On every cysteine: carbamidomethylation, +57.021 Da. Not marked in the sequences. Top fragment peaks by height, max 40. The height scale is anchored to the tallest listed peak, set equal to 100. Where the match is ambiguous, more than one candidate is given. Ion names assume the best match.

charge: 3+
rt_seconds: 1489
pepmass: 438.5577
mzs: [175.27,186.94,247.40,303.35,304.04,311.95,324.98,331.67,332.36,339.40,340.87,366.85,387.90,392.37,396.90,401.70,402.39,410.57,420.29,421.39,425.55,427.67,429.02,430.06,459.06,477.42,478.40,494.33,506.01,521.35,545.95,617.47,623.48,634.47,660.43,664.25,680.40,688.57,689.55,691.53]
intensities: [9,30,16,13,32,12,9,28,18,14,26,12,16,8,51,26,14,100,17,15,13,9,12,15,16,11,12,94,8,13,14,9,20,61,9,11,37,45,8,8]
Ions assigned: 175.27 (y1), 340.87 (y6++), 410.57 (b9++), 494.33 (y4), 521.35 (b6), 623.48 (y5), 634.47 (b7), 680.40 (y6), 691.53 (b8)
Leading candidate: GAHVVGIGEN[Deamidated]GFR
Assignment confidence: 95%
Other contenders: none close
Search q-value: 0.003 | Protein's organism: Anaerotignum neopropionicum | Measured neutral mass: 1312.651 Da

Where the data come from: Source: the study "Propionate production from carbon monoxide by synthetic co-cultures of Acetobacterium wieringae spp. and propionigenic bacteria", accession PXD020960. The study covers Acetobacterium wieringae and Anaerotignum neopropionicum DSM 3847. Conditions of this sample: strain: Acetobacterium wieringae strain JM + Anaerotignum neopropionicum DSM 3847; material: cell pellet; treatment: carbon monoxide with 20 mM acetate; medium: basal medium with 1 mM formate, 0.1 g/L yeast extract, 20 mM acetate, CO/N2/CO2 (50:30:20) headspace; time: day 15; extract: SDS lysate, in-gel trypsin digest; fraction: gel slice 2. Peptides were produced with trypsin as the protease. The spectra come from LTQ Orbitrap, and fragmentation was by CID. Low-resolution MS/MS; allow 0.5 m/z on fragment masses.